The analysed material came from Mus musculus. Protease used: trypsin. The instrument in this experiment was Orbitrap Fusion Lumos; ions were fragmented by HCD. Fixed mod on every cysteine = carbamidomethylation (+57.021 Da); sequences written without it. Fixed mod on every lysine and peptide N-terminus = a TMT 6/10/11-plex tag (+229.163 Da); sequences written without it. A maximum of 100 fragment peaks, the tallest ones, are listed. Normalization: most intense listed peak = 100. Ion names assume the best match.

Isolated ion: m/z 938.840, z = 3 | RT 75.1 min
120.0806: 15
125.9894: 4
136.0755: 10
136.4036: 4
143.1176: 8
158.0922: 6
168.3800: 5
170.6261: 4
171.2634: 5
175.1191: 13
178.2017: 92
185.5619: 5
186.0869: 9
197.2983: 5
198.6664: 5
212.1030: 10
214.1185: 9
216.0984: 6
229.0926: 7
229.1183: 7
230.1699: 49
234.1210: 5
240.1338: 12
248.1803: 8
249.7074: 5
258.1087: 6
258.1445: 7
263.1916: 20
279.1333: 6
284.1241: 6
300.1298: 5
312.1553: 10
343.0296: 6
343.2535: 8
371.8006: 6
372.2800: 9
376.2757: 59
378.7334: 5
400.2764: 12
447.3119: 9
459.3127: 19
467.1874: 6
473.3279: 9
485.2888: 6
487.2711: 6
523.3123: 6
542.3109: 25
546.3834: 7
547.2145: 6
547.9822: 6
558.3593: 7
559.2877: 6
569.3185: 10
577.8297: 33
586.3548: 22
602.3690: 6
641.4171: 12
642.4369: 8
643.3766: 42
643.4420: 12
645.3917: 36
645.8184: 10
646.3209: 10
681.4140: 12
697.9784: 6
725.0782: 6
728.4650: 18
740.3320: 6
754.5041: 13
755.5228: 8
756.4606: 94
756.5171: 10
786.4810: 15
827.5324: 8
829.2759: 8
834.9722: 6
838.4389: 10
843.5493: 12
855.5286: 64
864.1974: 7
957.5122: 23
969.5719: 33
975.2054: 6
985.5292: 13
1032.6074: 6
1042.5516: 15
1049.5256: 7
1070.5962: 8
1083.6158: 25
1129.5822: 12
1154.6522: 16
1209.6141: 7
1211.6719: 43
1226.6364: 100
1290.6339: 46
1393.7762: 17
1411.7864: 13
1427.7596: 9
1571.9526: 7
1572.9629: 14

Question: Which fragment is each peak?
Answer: 376.2757 y1, 523.3123 y2, 838.4389 y4, 1049.5256 y6, 1290.6339 y9, 645.8184 y9++, 400.2764 b2, 586.3548 b3, 643.3766 b4, 756.4606 b5, 855.5286 b6, 969.5719 b7, 1083.6158 b8, 1154.6522 b9, 1211.6719 b10, 1411.7864 b12, 459.3127 y2-CH4SO, 645.3917 y3-CH4SO, 985.5292 y6-CH4SO, 1042.5516 y7-CH4SO, 1129.5822 y8-CH4SO, 1226.6364 y9-CH4SO, 1393.7762 b12-H2O, 372.2800 a2, 558.3593 a3, 728.4650 a5, 827.5324 a6, 240.1338 int. GIS-H2O, 258.1445 int. GIS, 300.1298 int. NNA, 230.1699 whole tag, 646.3209 y9++ isotope

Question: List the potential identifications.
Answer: GLWGLVNNAGISIPSGPNEWM(+15.99)K
Assignment confidence: 99%

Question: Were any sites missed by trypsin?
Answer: No missed sites.

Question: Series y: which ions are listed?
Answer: y1, y2, y4, y6 and y9.

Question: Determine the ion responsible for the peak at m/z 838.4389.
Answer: mz=838.4389; ion=y4; description=the last 4 residues (EWMK), charge 1+